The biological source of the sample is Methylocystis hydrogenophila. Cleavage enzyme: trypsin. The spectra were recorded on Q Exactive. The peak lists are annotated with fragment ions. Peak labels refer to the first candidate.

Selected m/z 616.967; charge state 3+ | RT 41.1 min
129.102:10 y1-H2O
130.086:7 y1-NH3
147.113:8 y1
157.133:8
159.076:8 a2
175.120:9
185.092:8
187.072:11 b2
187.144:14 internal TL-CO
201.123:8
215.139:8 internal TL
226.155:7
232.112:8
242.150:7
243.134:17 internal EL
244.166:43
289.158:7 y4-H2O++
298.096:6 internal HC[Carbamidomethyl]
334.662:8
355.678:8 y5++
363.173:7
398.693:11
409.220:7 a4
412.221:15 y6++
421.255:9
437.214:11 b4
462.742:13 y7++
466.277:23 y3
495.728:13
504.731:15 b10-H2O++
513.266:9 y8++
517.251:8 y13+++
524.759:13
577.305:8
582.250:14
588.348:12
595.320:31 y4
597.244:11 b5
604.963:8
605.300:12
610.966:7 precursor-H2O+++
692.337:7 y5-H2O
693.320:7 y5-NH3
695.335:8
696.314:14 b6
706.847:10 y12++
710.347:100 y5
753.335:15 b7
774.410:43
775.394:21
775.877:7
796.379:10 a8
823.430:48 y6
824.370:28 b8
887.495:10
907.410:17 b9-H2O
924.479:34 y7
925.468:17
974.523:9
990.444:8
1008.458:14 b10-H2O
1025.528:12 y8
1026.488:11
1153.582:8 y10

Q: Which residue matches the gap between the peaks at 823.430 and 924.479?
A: The difference is 101.049, which corresponds to threonine (T), residue mass 101.048.

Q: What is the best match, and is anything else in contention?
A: GELHC[Carbamidomethyl]VGATTLN[Deamidated]EYRK - 99%